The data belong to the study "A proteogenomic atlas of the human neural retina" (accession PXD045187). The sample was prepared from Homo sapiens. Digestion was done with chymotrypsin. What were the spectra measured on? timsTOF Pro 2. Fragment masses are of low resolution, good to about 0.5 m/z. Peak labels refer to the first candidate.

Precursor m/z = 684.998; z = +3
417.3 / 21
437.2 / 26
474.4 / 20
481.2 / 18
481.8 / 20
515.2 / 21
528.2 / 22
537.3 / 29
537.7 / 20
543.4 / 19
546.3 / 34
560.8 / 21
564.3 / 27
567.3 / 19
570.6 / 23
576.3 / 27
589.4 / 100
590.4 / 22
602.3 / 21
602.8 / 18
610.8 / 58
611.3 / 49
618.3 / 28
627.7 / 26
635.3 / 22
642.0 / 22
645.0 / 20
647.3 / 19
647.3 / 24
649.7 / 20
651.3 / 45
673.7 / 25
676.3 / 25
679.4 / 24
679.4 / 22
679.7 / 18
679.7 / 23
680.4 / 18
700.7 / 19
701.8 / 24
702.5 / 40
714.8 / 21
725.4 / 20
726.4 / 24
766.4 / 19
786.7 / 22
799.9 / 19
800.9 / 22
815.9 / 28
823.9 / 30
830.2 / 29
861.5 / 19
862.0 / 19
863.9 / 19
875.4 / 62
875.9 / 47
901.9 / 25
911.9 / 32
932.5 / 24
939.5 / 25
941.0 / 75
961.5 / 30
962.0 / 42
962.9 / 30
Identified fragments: 474.4 [y4]; 589.4 [y5]; 702.5 [y6]; 560.8 [y10(2+)]; 725.4 [y13(2+)]; 875.4 [y16(2+)]; 941.0 [y17(2+)]; 651.3 [y18(3+)]; 546.3 [b11(2+)]; 610.8 [b12(2+)]; 676.3 [b13(2+)]; 962.0 [b18(2+)]; 515.2 [b5-H2O]; 590.4 [y5 isotope]
Peptide call: TAMDNASKNASEMIDKLTL (99%)
Formula: C84H145N23O32S2; Monoisotopic mass: 2051.9867 Da; Matched intensity: 33%; Cleavages seen: 11 of 18; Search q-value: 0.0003; From protein: ATP synthase F(1) complex subunit gamma, mitochondrial (ATP5F1C, P36542); Organism: Homo sapiens; Residues the ladder does not order: D4-A6, S7-N9, A10-S11, K16-T18